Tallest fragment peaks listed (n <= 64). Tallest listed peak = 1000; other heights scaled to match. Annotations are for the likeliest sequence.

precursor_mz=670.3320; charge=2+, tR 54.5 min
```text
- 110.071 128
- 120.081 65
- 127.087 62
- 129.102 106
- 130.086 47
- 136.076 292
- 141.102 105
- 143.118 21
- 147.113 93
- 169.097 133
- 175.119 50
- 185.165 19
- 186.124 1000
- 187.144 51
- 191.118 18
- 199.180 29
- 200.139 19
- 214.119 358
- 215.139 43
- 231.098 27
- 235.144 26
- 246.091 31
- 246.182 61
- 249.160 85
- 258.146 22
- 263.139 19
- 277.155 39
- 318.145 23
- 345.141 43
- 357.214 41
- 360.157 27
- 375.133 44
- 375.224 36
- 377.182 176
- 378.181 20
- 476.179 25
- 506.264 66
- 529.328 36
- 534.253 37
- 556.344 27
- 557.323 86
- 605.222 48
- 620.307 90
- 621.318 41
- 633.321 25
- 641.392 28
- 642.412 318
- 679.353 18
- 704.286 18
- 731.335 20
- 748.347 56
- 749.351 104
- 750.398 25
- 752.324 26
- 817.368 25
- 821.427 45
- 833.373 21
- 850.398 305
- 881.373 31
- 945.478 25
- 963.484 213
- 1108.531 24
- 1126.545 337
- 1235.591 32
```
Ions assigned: y1 at 147.11; y2 at 246.18; y3 at 375.22; y4 at 506.26; y5 at 620.31; y6 at 749.35; y7 at 850.40; y8 at 963.48; y9 at 1126.55; b2 at 214.12; b3 at 377.18; y1-H2O at 129.10; y1-NH3 at 130.09; y3-H2O at 357.21; y6-H2O at 731.34; y7-NH3 at 833.37; y8-H2O at 945.48; y9-H2O at 1108.53; b3-NH3 at 360.16; b7-NH3 at 817.37; a2 at 186.12; internal LT-CO at 187.14; internal LT at 215.14; internal TE at 231.10; internal VY-CO at 235.14; internal NM at 246.09; internal YL-CO at 249.16; internal VY at 263.14; internal YL at 277.16; internal TEN at 345.14; internal ENM at 375.13; internal TENM at 476.18; immonium Y at 136.08
Interpretation: NVYLTENMEVK (prob. 0.99)
Theoretical neutral mass: 1338.6490 Da
Intensity explained: 71%
Bonds covered: 9 of 10
Precursor neutral mass: 1338.649 Da
Order not fixed by the main ion series: N1-V2

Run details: Species of origin: Dehalobacter restrictus. Digestion of the proteins employed trypsin. Spectra were acquired by HCD fragmentation; the instrument was Orbitrap Exploris 480.